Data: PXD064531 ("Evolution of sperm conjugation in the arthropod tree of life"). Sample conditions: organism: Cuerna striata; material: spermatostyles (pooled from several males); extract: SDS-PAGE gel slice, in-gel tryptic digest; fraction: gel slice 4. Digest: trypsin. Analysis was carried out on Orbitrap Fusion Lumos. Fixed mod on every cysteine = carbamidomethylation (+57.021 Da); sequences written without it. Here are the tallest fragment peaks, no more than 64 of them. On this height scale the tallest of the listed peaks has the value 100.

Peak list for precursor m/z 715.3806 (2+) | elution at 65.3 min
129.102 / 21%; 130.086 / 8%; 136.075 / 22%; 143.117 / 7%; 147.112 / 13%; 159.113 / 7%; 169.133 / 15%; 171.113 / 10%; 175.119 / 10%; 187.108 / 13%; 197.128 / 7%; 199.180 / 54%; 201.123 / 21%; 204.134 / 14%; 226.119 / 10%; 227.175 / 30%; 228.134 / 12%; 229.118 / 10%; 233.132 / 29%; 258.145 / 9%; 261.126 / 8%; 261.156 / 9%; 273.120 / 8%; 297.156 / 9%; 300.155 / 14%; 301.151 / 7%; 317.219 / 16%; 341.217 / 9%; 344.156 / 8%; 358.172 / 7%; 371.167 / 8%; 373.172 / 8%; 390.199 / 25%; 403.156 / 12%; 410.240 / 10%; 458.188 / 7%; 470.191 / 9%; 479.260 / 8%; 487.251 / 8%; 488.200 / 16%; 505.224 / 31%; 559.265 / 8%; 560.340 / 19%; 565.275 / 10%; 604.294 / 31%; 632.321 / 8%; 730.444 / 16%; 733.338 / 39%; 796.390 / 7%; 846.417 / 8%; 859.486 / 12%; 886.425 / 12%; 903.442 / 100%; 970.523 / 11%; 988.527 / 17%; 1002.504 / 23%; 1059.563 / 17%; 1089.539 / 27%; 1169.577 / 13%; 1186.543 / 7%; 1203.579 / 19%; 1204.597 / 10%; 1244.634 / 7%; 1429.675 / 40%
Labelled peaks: 147.112: y1 +K, 390.199: y3 +NE, 505.224: y4 +D, 604.294: y5 +V, 733.338: y6 +E, 846.417: y7 +I, 903.442: y8 +G, 1002.504: y9 +V, 1089.539: y10 +S, 1203.579: y11 +N, 227.175: b2 +IL, 341.217: b3 +N, 129.102: y1-18, 130.086: y1-17, 258.145: y2-18, 373.172: y3-17, 488.200: y4-17, 886.425: y8-17, 1186.543: y11-17, 410.240: b4-18, 199.180: a2, 143.117: GI-28 internal, 171.113: GI internal, 201.123: EV-28 internal, 228.134: LN internal, 229.118: EV internal, 300.155: GIE internal, 301.151: NSV internal, 358.172: NSVG internal, 458.188: EVDN internal
Top candidate: ILNSVGIEVDNEK - 0.99
Chemical formula: C61H104N16O23; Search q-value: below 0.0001; From protein: Large ribosomal subunit protein P2 (g.12760, A0A1B6FRZ5); Location: 38-50; Residues whose order the peaks leave open: N11-E12
Likely also present: VSGQAEEGIGSVLGK (2+, m/z 715.88): 187.108: b2, 204.134: y2, 317.219: y3, 560.340: y6, 730.444: y8, 859.486: y9, 988.527: y10, 1059.563: y11